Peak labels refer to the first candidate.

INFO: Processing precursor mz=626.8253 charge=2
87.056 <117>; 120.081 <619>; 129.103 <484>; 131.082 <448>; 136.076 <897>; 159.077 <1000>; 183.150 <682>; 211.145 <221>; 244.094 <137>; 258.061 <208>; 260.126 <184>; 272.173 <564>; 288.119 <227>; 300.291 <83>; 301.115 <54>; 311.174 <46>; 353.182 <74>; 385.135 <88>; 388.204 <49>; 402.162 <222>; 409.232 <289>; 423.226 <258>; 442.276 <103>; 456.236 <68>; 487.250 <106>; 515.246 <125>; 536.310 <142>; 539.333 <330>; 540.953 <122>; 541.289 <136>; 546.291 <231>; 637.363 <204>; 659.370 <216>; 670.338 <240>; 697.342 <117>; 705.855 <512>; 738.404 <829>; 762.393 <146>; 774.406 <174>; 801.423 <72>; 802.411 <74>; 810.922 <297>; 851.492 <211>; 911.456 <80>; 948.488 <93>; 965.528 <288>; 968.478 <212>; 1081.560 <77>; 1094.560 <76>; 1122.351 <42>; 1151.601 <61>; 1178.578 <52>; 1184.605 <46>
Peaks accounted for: 87.06 is immonium N; 120.08 is immonium F; 129.10 is y1-H2O; 131.08 is a2; 159.08 is b2; 244.09 is int(EN); 260.13 is a3; 288.12 is b3; 301.12 is int(GEN); 385.14 is b4-NH3; 402.16 is b4; 423.23 is y3; 487.25 is a5; 515.25 is b5; 536.31 is y4; 637.36 is y5; 738.40 is y6; 851.49 is y7; 948.49 is y8-NH3; 965.53 is y8; 1094.56 is y9; 1151.60 is y10
Putative IDs:
* TGENITTLFEK 0.99
Theoretical neutral mass: 1251.6347 Da
Error: +1.1 ppm
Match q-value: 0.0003
Order not shown by the fragments: F9-K11

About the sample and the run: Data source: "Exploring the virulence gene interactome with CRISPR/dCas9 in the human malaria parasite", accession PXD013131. Material from Plasmodium falciparum 3D7 was analysed. Conditions of this sample: strain: 3D7. Proteolytic enzyme: trypsin. Data were collected with HCD fragmentation on Q Exactive HF-X.